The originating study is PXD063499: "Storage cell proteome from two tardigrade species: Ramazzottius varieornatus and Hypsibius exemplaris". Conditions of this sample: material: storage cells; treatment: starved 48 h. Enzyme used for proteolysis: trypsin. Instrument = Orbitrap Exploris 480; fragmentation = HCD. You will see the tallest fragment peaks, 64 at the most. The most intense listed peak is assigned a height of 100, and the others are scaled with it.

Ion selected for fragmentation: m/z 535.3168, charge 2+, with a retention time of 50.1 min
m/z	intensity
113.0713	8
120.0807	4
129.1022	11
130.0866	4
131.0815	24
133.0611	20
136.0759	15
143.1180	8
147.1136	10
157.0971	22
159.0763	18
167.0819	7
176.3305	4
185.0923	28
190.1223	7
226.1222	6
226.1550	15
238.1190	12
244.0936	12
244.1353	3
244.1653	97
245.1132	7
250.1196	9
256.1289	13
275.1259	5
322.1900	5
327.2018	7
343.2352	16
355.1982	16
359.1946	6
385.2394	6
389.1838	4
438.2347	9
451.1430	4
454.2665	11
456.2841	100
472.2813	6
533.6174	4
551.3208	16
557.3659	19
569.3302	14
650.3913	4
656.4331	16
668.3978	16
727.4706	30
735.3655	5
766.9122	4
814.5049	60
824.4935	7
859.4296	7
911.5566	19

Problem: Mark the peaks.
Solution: y1-H2O 129.10, y1-NH3 130.09, a2 131.08, y1 147.11, internal SP-CO 157.10, b2 159.08, internal SP-H2O 167.08, internal SP 185.09, y2-H2O 226.16, b3-H2O 238.12, y2 244.17, b3 256.13, y3 343.24, internal PSAV 355.20, internal SAVT 359.19, y9 2+ 456.28, y5 557.37, internal PSAVTI 569.33, y6 656.43, y7 727.47, y8 814.50, y9 911.56

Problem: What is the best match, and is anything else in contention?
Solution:
* ASPSAVTIVPK	almost certain

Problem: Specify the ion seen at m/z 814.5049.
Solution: It is y8 at m/z 814.5049: the last 8 residues (SAVTIVPK), charge 1+.